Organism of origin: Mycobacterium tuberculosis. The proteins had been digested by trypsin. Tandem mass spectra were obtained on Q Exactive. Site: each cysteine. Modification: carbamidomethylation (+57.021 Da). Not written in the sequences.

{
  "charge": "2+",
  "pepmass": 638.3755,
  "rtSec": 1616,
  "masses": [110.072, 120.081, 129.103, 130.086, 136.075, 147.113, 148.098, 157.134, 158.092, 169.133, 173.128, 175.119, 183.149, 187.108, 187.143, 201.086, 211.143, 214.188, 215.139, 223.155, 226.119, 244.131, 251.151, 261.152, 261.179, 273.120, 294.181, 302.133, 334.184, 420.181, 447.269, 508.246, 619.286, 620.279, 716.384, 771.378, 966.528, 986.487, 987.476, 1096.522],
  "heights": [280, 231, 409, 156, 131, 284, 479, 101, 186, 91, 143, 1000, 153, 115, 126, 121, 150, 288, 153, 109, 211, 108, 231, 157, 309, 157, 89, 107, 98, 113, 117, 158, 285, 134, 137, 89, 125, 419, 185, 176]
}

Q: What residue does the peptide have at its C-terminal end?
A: The residue is lysine (K).

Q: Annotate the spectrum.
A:
mz,ion
110.072,H immonium
129.103,y1-H2O
130.086,y1-NH3
147.113,y1
183.149,a2
211.143,b2
244.131,y2-NH3
261.152,y2
334.184,internal-PVH
447.269,b4
716.384,y6
966.528,y8

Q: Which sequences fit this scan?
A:
* LPVHLVEQVNK | secure

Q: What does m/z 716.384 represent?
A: At m/z 716.384: y6, corresponding to the last 6 residues (VEQVNK), charge 1+.

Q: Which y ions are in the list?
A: y1, y2, y6 and y8.

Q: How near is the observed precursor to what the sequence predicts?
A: Taking 638.3746 as the calculated m/z, the error equals +1.4 ppm.